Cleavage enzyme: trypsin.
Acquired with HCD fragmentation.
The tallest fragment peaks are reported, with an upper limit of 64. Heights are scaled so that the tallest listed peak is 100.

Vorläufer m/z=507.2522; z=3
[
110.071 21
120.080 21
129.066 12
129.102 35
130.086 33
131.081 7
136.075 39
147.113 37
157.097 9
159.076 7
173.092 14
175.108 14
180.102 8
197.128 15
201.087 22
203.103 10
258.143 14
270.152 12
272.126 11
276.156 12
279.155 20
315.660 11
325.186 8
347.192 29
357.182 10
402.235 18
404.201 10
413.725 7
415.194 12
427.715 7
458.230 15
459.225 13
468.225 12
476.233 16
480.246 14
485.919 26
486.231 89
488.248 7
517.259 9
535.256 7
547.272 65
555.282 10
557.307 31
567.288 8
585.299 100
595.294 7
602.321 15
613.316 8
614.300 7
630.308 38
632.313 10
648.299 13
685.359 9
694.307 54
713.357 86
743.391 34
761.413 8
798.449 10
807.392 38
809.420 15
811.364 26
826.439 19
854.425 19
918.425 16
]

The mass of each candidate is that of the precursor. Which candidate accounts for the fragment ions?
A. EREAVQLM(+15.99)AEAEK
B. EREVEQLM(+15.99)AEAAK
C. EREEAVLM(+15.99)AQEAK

A. Matched b and y fragment ions: 16 for A, 2 for B and 3 for C.

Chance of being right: 99%
Peak labels: b_5 at 585.299, b_4 at 486.231, b_6 at 713.357, y_5 at 547.272, y_6 at 694.307, y_7 at 807.392, y_6-CH4SO at 630.308, y_1 at 147.113, y_1-H2O at 129.102, y_7-CH4SO at 743.391, y_1-NH3 at 130.086, a_5 at 557.307, y_3 at 347.192, parent-CH4SO+++ at 485.919, int(EA) at 201.087, b_7 at 826.439, y_4 at 476.233, y_8-NH3 at 918.425, b_7-NH3 at 809.420, int(EA-CO) at 173.092, y_2-H2O at 258.143, y_8-H2O++ at 459.225, y_8++ at 468.225, b_3 at 415.194, y_2 at 276.156, int(AEA) at 272.126, b_6++ at 357.182, y_7++ at 404.201, a_7 at 798.449, a_6 at 685.359, b_5-H2O at 567.288, b_7++ at 413.725